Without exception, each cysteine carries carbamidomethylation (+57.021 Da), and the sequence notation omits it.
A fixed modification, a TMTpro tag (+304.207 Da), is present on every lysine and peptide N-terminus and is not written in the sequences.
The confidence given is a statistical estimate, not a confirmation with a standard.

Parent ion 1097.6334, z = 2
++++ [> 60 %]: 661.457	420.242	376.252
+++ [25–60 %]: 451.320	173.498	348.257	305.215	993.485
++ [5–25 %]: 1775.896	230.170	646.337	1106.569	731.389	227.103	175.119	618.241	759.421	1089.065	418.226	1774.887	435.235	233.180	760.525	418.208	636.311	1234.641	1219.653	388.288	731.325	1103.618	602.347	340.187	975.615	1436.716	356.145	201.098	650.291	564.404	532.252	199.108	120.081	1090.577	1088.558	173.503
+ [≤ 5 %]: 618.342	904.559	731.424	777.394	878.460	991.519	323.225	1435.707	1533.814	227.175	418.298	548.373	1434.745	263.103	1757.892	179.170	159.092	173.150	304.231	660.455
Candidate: APEEFDLLSQVPLK - 0.99
Molecular formula: C89[13C]14H166N18[15N]4O29
Share of listed intensity explained: 51%
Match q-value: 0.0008
Protein match: Trimethyllysine dioxygenase, mitochondrial (Tmlhe, Q91ZW6)
Matched peaks:
661.457  y(3)
376.252  b(1)
451.320  y(1)
348.257  a(1)
305.215  cleaved tag
993.485  b(6)
1106.569  b(7)
731.389  b(4)
227.103  internal PE
618.241  internal PEEFD
760.525  y(4)
1219.653  b(8)
731.325  internal PEEFDL
602.347  b(3)
975.615  y(6)
356.145  internal PEE
564.404  y(2)
199.108  internal PE-CO
120.081  immonium F
1088.558  b(7)-H2O
878.460  b(5)
1533.814  b(11)
227.175  internal LL
1434.745  b(10)
263.103  internal FD

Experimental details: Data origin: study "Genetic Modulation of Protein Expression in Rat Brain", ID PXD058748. Sample from Rattus norvegicus. The sample: material: whole brain. The enzyme used for digestion was trypsin. Run on Orbitrap Fusion, fragmented with HCD.